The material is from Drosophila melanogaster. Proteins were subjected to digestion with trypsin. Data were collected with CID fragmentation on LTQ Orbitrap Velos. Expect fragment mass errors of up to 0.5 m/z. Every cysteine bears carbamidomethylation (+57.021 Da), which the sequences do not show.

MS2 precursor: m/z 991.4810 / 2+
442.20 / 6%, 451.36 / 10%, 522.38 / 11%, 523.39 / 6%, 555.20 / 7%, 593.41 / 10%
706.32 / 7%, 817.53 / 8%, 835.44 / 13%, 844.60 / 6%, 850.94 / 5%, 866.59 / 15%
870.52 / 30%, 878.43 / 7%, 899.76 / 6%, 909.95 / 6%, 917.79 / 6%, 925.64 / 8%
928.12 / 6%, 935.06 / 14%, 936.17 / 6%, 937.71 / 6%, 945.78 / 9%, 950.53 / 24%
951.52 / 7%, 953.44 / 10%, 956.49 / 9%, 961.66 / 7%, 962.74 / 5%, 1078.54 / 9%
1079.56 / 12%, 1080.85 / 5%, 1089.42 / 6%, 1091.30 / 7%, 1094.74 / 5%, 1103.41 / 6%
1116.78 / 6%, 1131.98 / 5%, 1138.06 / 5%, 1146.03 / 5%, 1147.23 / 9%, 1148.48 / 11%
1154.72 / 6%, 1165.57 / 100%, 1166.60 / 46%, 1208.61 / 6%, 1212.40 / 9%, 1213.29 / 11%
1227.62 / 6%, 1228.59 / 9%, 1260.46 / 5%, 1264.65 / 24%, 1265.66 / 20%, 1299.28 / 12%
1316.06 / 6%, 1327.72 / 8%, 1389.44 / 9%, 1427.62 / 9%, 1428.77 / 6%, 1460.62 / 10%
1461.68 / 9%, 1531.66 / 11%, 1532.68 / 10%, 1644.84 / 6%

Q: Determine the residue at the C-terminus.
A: Arginine, R.

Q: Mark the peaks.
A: 451.36 [y3 +LYR] | 522.38 [y4 +A] | 593.41 [y5 +A] | 706.32 [y6 +L] | 835.44 [y7 +E] | 950.53 [y8 +D] | 1078.54 [y9 +Q] | 1165.57 [y10 +S] | 1264.65 [y11 +V] | 1427.62 [y12 +Y] | 909.95 [y15++ +IYD] | 555.20 [b4] | 1460.62 [b12] | 1531.66 [b13 +A] | 1644.84 [b14 +L] | 1148.48 [y10-NH3] | 817.53 [y7-H2O or b6] | 951.52 [y8 iso1] | 1166.60 [y10 iso1] | 1265.66 [y11 iso1] | 1428.77 [y12 iso1] | 1461.68 [b12 iso1] | 1532.68 [b13 iso1]

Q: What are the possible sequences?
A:
1) YIYDYVSQDELAALYR (firm, 99%)

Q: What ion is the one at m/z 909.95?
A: At m/z 909.95: y15++, corresponding to the last 15 residues (IYDYVSQDELAALYR), charge 2+.

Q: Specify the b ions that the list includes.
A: b4, b12, b13 and b14.

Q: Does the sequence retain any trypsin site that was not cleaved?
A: Count: 0.